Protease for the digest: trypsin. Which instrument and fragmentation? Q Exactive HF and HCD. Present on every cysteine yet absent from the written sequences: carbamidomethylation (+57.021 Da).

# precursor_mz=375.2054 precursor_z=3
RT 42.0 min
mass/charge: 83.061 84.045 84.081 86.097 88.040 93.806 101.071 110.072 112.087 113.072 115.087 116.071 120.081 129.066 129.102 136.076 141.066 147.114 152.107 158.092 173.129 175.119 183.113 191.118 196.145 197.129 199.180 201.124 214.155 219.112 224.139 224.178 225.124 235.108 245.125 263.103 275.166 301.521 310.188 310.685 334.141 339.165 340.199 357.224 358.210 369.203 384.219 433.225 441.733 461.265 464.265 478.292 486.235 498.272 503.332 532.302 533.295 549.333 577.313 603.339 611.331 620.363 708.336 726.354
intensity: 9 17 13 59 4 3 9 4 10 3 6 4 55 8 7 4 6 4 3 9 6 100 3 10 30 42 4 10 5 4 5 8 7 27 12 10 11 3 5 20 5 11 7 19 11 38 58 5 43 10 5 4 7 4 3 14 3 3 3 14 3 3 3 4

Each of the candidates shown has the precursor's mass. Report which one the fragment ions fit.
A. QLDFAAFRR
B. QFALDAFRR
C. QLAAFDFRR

Select A (QLDFAAFRR). b and y ions that find a matching peak: 8 for A, 5 for B and 5 for C.

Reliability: confident, 99%
Peak identities:
175.119	y1
478.292	y3
275.166	y4++
620.363	y5
310.685	y5++
384.219	y6++
441.733	y7++
498.272	y8++
158.092	y1-NH3
461.265	y3-NH3
532.302	y4-NH3
603.339	y5-NH3
224.139	b2-H2O
225.124	b2-NH3
339.165	b3-H2O
486.235	b4-H2O
101.071	a1
214.155	a2
369.203	p-H2O+++
191.118	int. FA-CO
219.112	int. FA
235.108	int. DF-CO
263.103	int. DF
334.141	int. DFA
84.045	imm Q-NH3
86.097	imm L/I
88.040	imm D
112.087	imm R-NH3
120.081	imm F